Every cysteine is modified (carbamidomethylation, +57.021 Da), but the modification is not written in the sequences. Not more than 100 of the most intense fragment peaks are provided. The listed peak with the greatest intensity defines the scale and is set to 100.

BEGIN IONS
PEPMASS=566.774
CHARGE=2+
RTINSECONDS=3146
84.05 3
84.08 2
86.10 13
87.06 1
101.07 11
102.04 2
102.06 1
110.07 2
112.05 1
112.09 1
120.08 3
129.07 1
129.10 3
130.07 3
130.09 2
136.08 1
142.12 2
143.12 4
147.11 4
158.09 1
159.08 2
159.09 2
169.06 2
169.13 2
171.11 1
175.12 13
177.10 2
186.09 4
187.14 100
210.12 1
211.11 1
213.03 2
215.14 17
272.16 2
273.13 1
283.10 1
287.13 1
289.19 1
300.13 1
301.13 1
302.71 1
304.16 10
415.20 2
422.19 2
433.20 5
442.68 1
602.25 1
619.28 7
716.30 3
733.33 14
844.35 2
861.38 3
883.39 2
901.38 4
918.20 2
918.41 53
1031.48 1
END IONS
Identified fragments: 175.12 y1; 304.16 y2; 433.20 y3; 619.28 y4; 733.33 y5; 861.38 y6; 918.41 y7; 1031.48 y8; 215.14 b2; 272.16 b3; 158.09 y1-NH3; 287.13 y2-NH3; 415.20 y3-H2O; 602.25 y4-NH3; 716.30 y5-NH3; 844.35 y6-NH3; 422.19 y6-H2O++; 901.38 y7-NH3; 187.14 a2; 143.12 int(LG-CO); 171.11 int(LG); 186.09 int(GQ); 273.13 int(NW-CO); 300.13 int(GQN); 301.13 int(NW); 84.05 imm(E-H2O); 86.10 imm(L/I); 87.06 imm(N); 101.07 imm(Q); 102.06 imm(E); 112.09 imm(R-NH3); 159.09 imm(W)
Putative peptide: TLGQNWEER - 99%
Monoisotopic mass: 1131.5309 Da; Intensity explained: 87%; Bond coverage: 8 of 8; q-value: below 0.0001; Protein's organism: Caenorhabditis elegans; Neutral mass: 1131.533 Da

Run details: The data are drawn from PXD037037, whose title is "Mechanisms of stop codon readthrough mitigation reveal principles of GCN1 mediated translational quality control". Species in the dataset: Caenorhabditis elegans and Homo sapiens. Protein cleavage by trypsin. The instrument was Q Exactive HF, and the fragmentation method was HCD.